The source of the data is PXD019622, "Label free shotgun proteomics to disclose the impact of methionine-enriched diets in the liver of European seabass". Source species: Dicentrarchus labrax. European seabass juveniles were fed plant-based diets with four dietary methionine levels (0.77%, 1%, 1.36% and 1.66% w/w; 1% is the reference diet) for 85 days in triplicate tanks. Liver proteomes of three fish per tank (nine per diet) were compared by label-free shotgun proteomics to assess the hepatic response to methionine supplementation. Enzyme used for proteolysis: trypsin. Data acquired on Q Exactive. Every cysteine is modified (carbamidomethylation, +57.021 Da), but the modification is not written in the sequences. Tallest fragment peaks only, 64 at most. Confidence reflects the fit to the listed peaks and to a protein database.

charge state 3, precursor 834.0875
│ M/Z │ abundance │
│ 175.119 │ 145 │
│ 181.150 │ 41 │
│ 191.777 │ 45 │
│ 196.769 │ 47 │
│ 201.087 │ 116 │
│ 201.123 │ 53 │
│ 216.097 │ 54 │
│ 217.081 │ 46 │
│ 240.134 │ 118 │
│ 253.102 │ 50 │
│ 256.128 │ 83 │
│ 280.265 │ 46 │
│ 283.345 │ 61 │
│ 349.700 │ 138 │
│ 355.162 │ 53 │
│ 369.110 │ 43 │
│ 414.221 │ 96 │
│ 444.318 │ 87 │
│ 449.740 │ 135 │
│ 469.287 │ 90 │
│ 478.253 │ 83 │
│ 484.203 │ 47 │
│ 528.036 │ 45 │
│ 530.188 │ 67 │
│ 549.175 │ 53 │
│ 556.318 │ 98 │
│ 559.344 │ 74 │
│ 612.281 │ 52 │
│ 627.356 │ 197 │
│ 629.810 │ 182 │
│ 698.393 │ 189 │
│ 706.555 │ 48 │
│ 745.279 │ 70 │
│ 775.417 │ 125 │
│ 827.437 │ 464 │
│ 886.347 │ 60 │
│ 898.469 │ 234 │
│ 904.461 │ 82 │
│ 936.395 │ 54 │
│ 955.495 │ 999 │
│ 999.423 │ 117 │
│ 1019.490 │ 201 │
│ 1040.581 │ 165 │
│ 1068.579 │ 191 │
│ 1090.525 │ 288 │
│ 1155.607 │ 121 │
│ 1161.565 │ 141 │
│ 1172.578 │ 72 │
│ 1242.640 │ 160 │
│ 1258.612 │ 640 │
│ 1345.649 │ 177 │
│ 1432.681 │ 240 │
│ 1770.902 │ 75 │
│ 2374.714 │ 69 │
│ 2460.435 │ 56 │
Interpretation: RAAVASAAEAGISSPAADESEDALLK (99%)
Monoisotopic mass: 2499.2453 Da; Mass error: -1.8 ppm; Intensity explained: 83%; Source protein: 26S proteasome non-ATPase regulatory subunit 4 (A0A8C4GSL8); Location: 230-255; Organism: Dicentrarchus labrax; Observed mass: 2499.241 Da; Order not shown by the fragments: A2-A5, S20-E21, A23-K26
Fragment annotation: 444.318 -> y4 | 559.344 -> y5 | 775.417 -> y7 | 904.461 -> y8 | 1019.490 -> y9 | 1090.525 -> y10 | 1161.565 -> y11 | 1258.612 -> y12 | 629.810 -> y12 2+ | 1345.649 -> y13 | 1432.681 -> y14 | 1172.578 -> y25 2+ | 469.287 -> b5 | 556.318 -> b6 | 627.356 -> b7 | 698.393 -> b8 | 349.700 -> b8 2+ | 827.437 -> b9 | 414.221 -> b9 2+ | 898.469 -> b10 | 449.740 -> b10 2+ | 955.495 -> b11 | 478.253 -> b11 2+ | 1068.579 -> b12 | 1155.607 -> b13 | 1242.640 -> b14 | 1040.581 -> a12 | 201.087 -> internal AE | 201.123 -> internal IS | 217.081 -> internal ES | 240.134 -> internal PAA | 256.128 -> internal SPA | 355.162 -> internal PAAD | 484.203 -> internal PAADE